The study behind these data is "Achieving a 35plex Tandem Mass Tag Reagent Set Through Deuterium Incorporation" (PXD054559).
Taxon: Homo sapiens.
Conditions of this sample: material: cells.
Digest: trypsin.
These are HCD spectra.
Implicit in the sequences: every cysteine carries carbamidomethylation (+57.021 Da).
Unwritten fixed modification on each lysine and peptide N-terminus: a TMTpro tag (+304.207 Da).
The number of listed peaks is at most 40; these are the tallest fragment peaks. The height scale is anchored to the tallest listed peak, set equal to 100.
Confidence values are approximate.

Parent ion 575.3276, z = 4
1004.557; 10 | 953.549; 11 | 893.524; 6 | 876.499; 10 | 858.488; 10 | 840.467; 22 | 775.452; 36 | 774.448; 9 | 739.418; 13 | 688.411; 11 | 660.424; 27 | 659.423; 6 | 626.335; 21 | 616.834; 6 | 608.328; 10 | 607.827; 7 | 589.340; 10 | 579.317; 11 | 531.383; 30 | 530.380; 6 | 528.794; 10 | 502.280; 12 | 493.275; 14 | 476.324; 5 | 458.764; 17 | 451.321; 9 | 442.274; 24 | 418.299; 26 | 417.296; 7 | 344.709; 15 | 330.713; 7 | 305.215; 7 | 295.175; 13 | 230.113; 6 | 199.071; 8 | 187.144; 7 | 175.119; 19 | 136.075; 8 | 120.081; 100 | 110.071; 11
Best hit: HFVIDSATGIITLSNLHR
Assignment confidence: secure, 99%
Modifications: only the fixed ones; Precursor mass error: -0.2 ppm; Bonds covered: 11 of 17; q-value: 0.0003; From protein: Protocadherin Fat 1 (FAT1, Q14517); Position in protein: 2437-2454
What each peak is:
- 110.071: immonium H
- 120.081: immonium F
- 175.119: y1
- 230.113: int ATG
- 295.175: b2 2+
- 305.215: cleaved tag
- 344.709: b3 2+
- 442.274: b1
- 458.764: b5 2+
- 493.275: b6-H2O 2+
- 502.280: b6 2+
- 528.794: b7-H2O 2+
- 579.317: b8-H2O 2+
- 589.340: b2
- 607.827: b9-H2O 2+
- 608.328: y5-H2O
- 616.834: b9 2+
- 626.335: y5
- 660.424: a3
- 688.411: b3
- 739.418: y6
- 840.467: y7
- 953.549: y8